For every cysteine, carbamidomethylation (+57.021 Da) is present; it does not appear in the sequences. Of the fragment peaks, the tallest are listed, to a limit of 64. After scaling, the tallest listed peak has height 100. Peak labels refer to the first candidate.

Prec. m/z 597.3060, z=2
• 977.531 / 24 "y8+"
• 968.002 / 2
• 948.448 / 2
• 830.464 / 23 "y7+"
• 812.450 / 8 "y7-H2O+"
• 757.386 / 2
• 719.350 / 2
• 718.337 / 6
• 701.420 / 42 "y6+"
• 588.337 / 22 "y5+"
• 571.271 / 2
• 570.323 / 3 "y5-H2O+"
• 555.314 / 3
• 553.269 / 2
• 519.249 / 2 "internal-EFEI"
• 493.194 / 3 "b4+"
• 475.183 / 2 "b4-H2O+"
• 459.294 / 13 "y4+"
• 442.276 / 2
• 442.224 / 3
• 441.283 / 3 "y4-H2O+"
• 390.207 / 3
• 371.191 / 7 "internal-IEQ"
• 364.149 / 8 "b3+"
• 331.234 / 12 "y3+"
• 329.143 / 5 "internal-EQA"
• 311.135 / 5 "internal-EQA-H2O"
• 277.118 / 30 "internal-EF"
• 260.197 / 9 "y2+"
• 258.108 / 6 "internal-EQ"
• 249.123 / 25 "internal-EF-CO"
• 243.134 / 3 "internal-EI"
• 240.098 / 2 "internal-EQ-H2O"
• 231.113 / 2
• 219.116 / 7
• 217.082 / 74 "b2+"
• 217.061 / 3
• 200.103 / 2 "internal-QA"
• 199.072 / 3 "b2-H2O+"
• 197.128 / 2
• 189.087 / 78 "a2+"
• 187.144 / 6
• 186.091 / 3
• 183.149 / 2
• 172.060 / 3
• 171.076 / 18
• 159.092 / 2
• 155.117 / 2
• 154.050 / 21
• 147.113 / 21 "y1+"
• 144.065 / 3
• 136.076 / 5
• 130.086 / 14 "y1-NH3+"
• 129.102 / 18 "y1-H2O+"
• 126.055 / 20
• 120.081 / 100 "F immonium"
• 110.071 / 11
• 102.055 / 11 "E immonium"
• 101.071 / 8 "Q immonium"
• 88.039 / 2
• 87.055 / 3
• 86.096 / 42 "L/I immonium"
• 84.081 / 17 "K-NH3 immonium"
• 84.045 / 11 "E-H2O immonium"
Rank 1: SEFEIEQALK [99%]
Formula: C53H84N12O19
Bonds covered: 8 of 9
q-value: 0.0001
Organism: Helicobacter pylori
Observed mass: 1192.597 Da
Stretches of unproven order: S1-E2

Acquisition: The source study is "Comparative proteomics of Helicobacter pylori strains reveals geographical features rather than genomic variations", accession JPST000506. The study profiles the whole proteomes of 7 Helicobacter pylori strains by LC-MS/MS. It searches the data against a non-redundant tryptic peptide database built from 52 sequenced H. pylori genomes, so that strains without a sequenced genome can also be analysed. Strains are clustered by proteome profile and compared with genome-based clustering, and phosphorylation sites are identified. Recorded for this sample: organism: Helicobacter pylori. Protease used: trypsin.